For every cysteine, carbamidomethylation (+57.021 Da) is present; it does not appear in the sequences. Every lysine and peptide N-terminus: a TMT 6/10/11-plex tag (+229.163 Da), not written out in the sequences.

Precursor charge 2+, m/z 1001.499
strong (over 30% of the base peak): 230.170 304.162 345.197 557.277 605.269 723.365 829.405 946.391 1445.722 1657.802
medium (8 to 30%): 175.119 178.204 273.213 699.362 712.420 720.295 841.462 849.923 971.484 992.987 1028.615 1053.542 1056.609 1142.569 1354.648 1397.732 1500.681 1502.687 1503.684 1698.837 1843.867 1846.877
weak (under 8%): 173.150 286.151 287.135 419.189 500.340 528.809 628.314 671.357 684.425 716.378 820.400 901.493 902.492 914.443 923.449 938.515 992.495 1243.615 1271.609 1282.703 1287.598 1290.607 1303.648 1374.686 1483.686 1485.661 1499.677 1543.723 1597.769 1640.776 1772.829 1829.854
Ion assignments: y1 = 175.119 | y2 = 304.162 | y3 = 419.189 | y4 = 605.269 | y5 = 720.295 | y7 = 946.391 | y8 = 1303.648 | y9 = 1374.686 | y10 = 1445.722 | y10^2 = 723.365 | y12 = 1657.802 | y12^2 = 829.405 | b1 = 345.197 | b3 = 557.277 | b4 = 628.314 | b6 = 1056.609 | b6^2 = 528.809 | b8 = 1282.703 | b9 = 1397.732 | b11 = 1698.837 | b11^2 = 849.923 | b12^2 = 914.443 | y2-18 = 286.151 | y2-17 = 287.135 | y11-17 = 1543.723 | y12-17 = 1640.776 | y12-18^2 = 820.400 | a6 = 1028.615 | precursor-18^2 = 992.495 | precursor-17^2 = 992.987 | int(AAK) = 500.340 | int(PDAAK) = 712.420 | intact tag = 230.170
Leading candidate: DPDAAKPEDWDER
Confidence: 99%
Chemical formula: C81[13C]8H134N20[15N]2O30; Monoisotopic mass: 2000.9845 Da; Bond coverage: 10 of 12; Stretches of unproven order: P2-D3, P7-E8

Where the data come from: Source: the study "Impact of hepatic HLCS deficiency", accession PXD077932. The sample was prepared from Mus musculus. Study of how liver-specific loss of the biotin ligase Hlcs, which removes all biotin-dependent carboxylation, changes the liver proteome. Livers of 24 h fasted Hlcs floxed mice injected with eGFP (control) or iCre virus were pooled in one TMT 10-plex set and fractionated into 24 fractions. The sample: run type: fraction series; material: liver; genotype: Hlcs floxed; time: 24 h fasted; tmt mix: eGFP-injected control and iCre-injected Hlcs liver knockout; fraction: 8. Protein digestion was performed with trypsin. The mass spectrometer used was Orbitrap Fusion Lumos, with HCD as the fragmentation method.